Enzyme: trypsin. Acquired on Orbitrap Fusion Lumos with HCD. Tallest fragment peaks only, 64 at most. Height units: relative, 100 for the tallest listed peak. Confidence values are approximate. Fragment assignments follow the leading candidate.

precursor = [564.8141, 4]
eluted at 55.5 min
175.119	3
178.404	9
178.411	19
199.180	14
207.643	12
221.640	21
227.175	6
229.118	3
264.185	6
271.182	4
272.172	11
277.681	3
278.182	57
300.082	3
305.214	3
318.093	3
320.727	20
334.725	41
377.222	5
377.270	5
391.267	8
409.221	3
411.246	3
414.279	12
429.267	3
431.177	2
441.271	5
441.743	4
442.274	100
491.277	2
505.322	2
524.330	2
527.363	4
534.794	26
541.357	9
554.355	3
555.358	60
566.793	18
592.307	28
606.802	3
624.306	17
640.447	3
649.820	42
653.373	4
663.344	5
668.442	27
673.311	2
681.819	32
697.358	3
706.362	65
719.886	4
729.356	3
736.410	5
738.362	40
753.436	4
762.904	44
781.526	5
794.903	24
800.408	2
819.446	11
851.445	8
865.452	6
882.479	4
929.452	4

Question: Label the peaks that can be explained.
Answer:
ion	m/z
y1	175.119
y2	272.172
y4	541.357
y4^2	271.182
y6^2	409.221
y9^2	566.793
y10^2	624.306
y11^2	681.819
y12^2	738.362
y13^2	794.903
y14^2	851.445
b1	442.274
b1^2	221.640
b2	555.358
b2^2	278.182
b3	668.442
b3^2	334.725
b4	781.526
b4^2	391.267
b6^2	505.322
y3-NH3	411.246
y4-NH3	524.330
y5-NH3	653.373
y6-CH4SO	753.436
y6-NH3	800.408
y6-CH4SO^2	377.222
y7-CH4SO	882.479
y7-NH3	929.452
y9-CH4SO^2	534.794
y10-CH4SO^2	592.307
y11-CH4SO^2	649.820
y11-NH3^2	673.311
y12-CH4SO^2	706.362
y12-H2O^2	729.356
y13-CH4SO^2	762.904
y14-CH4SO^2	819.446
a1	414.279
a2	527.363
a3	640.447
internal LL-CO	199.180
internal LL	227.175
internal LD	229.118
internal DDS-H2O	300.082
internal DDS	318.093
internal LDDS	431.177
whole tag	305.214

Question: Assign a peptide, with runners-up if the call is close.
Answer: (+304.21)-HLLILDDSVEM(+15.99)EIRPR [99%]

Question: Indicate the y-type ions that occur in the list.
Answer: y1, y2, y4, y6, y9, y10, y11, y12, y13 and y14.